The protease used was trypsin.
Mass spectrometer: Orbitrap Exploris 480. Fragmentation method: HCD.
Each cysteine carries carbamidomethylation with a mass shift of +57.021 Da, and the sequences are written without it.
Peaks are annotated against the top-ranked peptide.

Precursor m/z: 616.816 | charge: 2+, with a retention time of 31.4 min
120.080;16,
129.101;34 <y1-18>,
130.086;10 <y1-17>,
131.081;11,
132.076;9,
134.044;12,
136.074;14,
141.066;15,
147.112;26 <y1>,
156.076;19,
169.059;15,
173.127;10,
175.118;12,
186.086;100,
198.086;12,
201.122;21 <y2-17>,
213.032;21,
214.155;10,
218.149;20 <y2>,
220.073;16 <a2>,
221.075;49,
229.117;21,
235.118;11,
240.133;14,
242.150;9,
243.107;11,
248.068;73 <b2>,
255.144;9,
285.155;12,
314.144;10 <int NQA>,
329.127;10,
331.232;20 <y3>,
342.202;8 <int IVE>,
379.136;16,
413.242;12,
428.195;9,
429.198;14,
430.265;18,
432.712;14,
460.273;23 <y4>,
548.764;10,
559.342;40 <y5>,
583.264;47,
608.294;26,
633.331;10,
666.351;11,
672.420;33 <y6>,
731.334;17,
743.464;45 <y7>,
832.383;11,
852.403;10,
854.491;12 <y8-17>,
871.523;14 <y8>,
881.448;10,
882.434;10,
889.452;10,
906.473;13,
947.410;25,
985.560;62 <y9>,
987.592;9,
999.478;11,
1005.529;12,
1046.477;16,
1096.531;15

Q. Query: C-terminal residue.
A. The residue is lysine (K).

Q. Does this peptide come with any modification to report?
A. Nope.

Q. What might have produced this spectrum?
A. SCNQAIVELAK
Probability: 99%
Other possibilities: n/a

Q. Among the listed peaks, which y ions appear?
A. y1, y2, y3, y4, y5, y6, y7, y8 and y9.